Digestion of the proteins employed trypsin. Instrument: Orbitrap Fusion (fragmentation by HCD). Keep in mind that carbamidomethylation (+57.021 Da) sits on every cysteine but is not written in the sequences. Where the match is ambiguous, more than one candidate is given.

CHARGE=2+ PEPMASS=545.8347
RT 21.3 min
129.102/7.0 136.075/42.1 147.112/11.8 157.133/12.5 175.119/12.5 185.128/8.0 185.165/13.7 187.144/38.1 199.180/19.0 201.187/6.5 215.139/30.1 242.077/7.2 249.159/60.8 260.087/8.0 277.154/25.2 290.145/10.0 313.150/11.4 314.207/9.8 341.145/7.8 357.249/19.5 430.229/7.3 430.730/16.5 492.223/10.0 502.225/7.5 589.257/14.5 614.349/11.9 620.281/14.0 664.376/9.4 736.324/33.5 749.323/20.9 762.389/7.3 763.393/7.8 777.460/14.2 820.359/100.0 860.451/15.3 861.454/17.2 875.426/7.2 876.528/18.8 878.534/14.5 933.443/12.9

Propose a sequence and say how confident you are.
TLVLYRPTK, 0.99

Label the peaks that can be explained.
[(129.10, "y1-18"), (136.08, "immonium Y"), (147.11, "y1"), (187.14, "a2"), (215.14, "b2"), (314.21, "b3"), (664.38, "y5"), (777.46, "y6"), (876.53, "y7")]